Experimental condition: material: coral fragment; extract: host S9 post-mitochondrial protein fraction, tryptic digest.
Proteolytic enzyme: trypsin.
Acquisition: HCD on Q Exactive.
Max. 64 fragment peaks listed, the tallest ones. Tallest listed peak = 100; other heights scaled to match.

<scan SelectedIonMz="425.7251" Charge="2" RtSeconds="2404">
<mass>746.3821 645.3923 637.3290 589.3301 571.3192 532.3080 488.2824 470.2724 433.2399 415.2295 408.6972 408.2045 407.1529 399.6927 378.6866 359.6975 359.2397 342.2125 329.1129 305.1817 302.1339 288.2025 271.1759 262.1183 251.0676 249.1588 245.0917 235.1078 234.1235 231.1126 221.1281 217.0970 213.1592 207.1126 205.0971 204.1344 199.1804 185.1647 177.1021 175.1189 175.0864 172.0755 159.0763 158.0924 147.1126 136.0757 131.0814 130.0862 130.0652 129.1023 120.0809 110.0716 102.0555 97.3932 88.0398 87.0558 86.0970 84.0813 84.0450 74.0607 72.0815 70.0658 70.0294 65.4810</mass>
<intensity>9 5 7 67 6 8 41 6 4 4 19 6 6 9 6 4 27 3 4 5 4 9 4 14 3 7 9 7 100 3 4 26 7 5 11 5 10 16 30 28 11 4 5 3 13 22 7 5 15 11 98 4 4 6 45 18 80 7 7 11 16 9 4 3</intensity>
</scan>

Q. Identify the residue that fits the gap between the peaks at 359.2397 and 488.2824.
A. Here the gap is 129.0427, a match for glutamate (E) with its residue mass of 129.0426.

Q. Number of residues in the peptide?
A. A total of 7 residues.

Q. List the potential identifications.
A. NFTEALR - secure, 99%

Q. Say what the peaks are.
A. {"175.1189": "y1", "288.2025": "y2", "359.2397": "y3", "488.2824": "y4", "589.3301": "y5", "262.1183": "b2", "158.0924": "y1-NH3", "271.1759": "y2-NH3", "342.2125": "y3-NH3", "470.2724": "y4-H2O", "571.3192": "y5-H2O", "359.6975": "y6-H2O^2", "245.0917": "b2-NH3", "87.0558": "a1", "234.1235": "a2", "302.1339": "int(TEA)", "74.0607": "T immonium", "84.0450": "E-H2O immonium", "86.0970": "L/I immonium", "102.0555": "E immonium", "120.0809": "F immonium"}

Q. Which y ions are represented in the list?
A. y1, y2, y3, y4 and y5.